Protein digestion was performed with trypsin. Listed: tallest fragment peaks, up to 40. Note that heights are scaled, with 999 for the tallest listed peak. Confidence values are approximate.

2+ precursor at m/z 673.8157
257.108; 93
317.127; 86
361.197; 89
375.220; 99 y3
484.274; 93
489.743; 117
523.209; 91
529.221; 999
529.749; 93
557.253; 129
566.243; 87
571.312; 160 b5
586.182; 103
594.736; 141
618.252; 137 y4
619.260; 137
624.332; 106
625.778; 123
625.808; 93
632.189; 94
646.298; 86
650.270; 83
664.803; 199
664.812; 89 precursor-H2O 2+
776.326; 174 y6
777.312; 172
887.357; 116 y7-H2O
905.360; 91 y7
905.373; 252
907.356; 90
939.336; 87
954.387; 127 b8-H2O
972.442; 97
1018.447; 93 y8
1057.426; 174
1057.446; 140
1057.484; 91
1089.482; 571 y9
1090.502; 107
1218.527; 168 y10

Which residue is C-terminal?
Lysine, i.e. K.

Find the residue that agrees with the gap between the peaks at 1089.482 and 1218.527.
The spacing comes out at 129.045. That corresponds to glutamate (E), residue mass 129.043.

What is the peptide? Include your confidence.
#1 KEAIEGTY[+79.9663]IDK, 99%

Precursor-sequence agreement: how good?
theoretical_mz=673.8156; error=+0.1 ppm.